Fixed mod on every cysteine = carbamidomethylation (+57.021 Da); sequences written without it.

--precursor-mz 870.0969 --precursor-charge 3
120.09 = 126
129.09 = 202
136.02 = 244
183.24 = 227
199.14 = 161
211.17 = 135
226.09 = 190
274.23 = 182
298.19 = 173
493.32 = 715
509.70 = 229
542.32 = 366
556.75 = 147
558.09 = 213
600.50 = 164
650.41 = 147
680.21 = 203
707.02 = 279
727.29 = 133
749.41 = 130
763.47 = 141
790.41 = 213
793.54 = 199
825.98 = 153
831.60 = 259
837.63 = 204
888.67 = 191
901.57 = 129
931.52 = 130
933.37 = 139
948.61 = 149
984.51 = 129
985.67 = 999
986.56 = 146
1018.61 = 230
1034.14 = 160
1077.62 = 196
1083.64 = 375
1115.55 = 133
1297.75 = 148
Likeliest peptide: unidentified
Neutral mass: 2607.269 Da

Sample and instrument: Organism: Homo sapiens. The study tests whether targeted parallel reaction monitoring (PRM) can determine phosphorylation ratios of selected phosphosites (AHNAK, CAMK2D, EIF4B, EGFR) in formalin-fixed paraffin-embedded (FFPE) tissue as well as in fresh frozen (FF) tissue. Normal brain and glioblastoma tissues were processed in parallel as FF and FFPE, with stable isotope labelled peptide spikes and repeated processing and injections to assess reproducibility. Conditions of this sample: material: formalin-fixed paraffin-embedded brain tissue; clinical group: glioblastoma multiforme. The data come from Orbitrap Fusion Lumos. Expect fragment mass errors of up to 0.5 m/z.